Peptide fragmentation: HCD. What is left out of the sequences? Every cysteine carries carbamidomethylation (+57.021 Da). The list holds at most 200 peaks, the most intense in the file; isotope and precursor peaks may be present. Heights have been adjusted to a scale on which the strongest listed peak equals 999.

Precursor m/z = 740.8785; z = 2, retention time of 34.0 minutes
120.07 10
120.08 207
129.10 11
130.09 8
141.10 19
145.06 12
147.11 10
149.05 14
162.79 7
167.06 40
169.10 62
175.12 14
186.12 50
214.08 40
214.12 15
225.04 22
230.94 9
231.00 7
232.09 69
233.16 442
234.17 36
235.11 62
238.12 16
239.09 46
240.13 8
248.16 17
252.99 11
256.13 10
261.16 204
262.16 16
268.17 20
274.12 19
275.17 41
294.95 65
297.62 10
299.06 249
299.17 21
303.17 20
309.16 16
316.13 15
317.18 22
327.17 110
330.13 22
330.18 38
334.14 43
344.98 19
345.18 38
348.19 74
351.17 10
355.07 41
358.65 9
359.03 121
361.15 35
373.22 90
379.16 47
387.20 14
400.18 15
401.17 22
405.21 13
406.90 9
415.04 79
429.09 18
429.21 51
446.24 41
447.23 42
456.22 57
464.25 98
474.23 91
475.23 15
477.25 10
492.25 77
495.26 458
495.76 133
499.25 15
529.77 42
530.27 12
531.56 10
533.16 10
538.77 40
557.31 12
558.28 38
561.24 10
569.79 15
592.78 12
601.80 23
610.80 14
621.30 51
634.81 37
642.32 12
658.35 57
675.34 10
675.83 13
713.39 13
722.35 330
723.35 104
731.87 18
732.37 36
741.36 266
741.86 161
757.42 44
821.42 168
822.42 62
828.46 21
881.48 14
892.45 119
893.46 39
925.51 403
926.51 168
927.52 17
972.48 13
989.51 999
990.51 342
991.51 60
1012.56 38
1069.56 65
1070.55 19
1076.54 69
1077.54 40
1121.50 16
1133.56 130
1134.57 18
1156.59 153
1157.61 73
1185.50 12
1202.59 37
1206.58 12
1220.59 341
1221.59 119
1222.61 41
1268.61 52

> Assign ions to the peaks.
175.12 = y1+ | 373.22 = y3+ | 621.30 = y5+ | 722.35 = y6+ | 821.42 = y7+ | 892.45 = y8+ | 989.51 = y9+ | 495.26 = y9++ | 1076.54 = y10+ | 538.77 = y10++ | 1133.56 = y11+ | 1220.59 = y12+ | 610.80 = y12++ | 261.16 = b2+ | 348.19 = b3+ | 405.21 = b4+ | 492.25 = b5+ | 658.35 = y6-CH4SO+ | 757.42 = y7-CH4SO+ | 828.46 = y8-CH4SO+ | 925.51 = y9-CH4SO+ | 972.48 = y9-NH3+ | 529.77 = y10-H2O++ | 1069.56 = y11-CH4SO+ | 558.28 = y11-H2O++ | 1156.59 = y12-CH4SO+ | 1202.59 = y12-H2O+ | 601.80 = y12-H2O++ | 330.18 = b3-H2O+ | 387.20 = b4-H2O+ | 642.32 = b7-H2O+ | 233.16 = a2+ | 464.25 = a5+ | 731.87 = precursor-H2O++ | 732.37 = precursor-NH3++ | 141.10 = int. PA-CO | 145.06 = int. SG | 169.10 = int. PA | 214.08 = int. SGS-H2O | 232.09 = int. SGS | 235.11 = int. FS | 238.12 = int. SPA-H2O | 256.13 = int. SPA | 268.17 = int. PAV | 379.16 = int. FSGS | 120.08 = Imm-F | 234.17 = a2+ iso1 | 262.16 = b2+ iso1 | 495.76 = y9++ iso1 | 530.27 = y10-H2O++ iso1 | 723.35 = y6+ iso1 | 822.42 = y7+ iso1 | 893.46 = y8+ iso1 | 926.51 = y9-CH4SO+ iso1 | 990.51 = y9+ iso1 | 991.51 = y9+ iso2 | 1077.54 = y10+ iso1 | 1134.57 = y11+ iso1 | 1221.59 = y12+ iso1

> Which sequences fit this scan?
LFSGSPAVTM[+15.9949]TPTR (prob. 99%)

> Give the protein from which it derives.
Rho GTPase-activating protein 19 (ARHGAP19, Q14CB8), residues 466 to 479.

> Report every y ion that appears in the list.
y1, y3, y5, y6, y7, y8, y9, y10, y11 and y12.